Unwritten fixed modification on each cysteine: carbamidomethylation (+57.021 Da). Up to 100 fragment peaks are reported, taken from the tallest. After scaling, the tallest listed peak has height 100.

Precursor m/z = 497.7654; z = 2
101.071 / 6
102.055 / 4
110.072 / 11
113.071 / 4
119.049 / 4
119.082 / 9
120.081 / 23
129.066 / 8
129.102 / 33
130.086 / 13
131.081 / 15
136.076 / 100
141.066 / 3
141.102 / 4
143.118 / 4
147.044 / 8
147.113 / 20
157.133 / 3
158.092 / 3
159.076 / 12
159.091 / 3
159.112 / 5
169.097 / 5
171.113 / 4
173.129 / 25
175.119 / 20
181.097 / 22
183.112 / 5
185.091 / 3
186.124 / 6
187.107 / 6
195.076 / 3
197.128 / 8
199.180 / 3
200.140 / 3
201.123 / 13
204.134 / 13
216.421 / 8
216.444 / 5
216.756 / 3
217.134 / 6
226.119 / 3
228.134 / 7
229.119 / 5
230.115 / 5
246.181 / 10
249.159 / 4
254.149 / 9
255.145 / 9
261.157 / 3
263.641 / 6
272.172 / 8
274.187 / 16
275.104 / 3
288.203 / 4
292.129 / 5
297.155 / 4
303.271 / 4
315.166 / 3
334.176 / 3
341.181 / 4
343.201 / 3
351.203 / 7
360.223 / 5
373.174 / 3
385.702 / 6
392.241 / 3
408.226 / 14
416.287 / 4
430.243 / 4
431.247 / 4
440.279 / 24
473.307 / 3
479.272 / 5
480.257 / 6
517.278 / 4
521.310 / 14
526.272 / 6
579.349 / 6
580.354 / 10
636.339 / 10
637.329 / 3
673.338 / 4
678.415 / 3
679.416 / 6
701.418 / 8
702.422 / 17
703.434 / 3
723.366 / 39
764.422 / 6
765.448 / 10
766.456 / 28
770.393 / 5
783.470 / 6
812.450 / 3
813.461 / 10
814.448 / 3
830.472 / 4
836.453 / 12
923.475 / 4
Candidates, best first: {"ASLSDIGFGK": "99%"}
Modified residues: none
Elemental formula: C44H71N11O15
Intensity explained: 30%
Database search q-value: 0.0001
Labelled peaks: {"y1": 147.11, "y2": 204.13, "y3": 351.20, "y4": 408.23, "y5": 521.31, "y5++": 261.16, "y6": 636.34, "y7": 723.37, "y8": 836.45, "y9": 923.48, "b2": 159.08, "y1-H2O": 129.10, "y1-NH3": 130.09, "y2-H2O": 186.12, "y2-NH3": 187.11, "y3-NH3": 334.18, "b2-H2O": 141.07, "b3-H2O": 254.15, "b4-H2O": 341.18, "a2": 131.08, "internal SDIG": 373.17, "imm F": 120.08}

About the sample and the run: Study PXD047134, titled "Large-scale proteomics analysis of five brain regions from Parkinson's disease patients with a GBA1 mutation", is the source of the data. Species: Homo sapiens. Sample conditions: material: brain tissue; clinical group: control. Digest: trypsin. MS2 spectra: HCD, acquired on Q Exactive HF.